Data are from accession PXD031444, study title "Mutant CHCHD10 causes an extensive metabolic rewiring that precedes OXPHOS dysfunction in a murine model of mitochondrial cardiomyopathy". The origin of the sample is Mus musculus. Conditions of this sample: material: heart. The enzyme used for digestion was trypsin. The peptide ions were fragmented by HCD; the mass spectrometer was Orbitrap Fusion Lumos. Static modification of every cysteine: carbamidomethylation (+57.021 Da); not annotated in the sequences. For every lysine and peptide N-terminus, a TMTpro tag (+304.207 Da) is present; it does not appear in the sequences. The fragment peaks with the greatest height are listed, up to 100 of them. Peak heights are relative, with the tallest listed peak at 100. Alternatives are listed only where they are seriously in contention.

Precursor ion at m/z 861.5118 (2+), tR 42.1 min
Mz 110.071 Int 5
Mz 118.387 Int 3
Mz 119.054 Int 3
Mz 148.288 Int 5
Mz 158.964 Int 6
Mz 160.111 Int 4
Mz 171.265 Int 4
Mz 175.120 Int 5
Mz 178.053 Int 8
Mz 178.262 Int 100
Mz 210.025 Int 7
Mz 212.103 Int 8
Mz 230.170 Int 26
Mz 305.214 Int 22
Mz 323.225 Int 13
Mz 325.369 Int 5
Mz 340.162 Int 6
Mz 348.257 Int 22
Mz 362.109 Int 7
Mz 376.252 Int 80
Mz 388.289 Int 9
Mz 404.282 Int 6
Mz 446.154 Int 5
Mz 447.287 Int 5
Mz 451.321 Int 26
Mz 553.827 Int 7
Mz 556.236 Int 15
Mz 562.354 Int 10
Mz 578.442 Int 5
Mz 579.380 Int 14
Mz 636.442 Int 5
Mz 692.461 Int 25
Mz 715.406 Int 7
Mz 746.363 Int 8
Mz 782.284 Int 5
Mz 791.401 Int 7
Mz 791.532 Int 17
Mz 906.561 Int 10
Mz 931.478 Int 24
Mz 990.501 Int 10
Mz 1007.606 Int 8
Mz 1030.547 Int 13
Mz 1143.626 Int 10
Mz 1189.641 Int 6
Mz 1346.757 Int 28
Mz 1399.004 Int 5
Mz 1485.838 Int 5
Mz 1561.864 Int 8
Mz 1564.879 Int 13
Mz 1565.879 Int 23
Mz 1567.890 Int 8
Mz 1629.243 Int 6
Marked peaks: 451.32 = y1; 579.38 = y2; 692.46 = y3; 791.53 = y4; 906.56 = y5; 1007.61 = y6; 1346.76 = y9; 376.25 = b1; 715.41 = b4; 931.48 = b6; 1030.55 = b7; 1143.63 = b8; 562.35 = y2-NH3; 348.26 = a1; 212.10 = int(PN); 340.16 = int(PNQ); 556.24 = int(PNQTD); 305.21 = intact tag
Rank 1: APNQTDVLQK
Certainty: very strong, 99%
Mods: only the fixed ones
Chemical formula: C63[13C]14H130N16[15N]4O23
Error: +7.1 ppm
Order not shown by the fragments: P2-Q4